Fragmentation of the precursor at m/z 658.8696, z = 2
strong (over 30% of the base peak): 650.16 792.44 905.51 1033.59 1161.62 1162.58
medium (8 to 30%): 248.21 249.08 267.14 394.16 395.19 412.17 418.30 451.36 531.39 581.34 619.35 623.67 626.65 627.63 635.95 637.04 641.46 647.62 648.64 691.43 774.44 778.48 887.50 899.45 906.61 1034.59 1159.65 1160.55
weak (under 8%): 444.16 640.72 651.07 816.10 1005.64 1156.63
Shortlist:
1. (tmtpro)-LIC(cam)TIQQH, near certain
Modifications: a TMTpro tag on the N-terminus and carbamidomethylation on C3
Matched intensity: 69%
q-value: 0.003
Protein match: Gem-associated protein 5 (GEMIN5, Q8TEQ6)
Position in protein: 570-577
Observed mass: 1315.725 Da
Cleavage: one end was not made by the enzyme
Residues whose order the peaks leave open: none
Fragment ions: 650.16 (precursor-H2O²⁺), 1161.62 (b7), 905.51 (b5), 1033.59 (b6), 1162.58 (b7 M+1), 792.44 (b4), 531.39 (b2), 418.30 (b1), 395.19 (y3-NH3), 887.50 (b5-H2O), 899.45 (y7), 774.44 (b4-H2O), 906.61 (b5 M+1), 394.16 (y3-H2O), 1034.59 (b6 M+1), 691.43 (b3), 267.14 (y2-NH3), 412.17 (y3), 1005.64 (a6)

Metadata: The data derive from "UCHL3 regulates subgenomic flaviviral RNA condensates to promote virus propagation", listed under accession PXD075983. Sample origin: Homo sapiens. Protease: trypsin. The measurements used Q Exactive HF as the mass spectrometer and CID for fragmentation. MS2 resolution: low (0.5 m/z tolerance).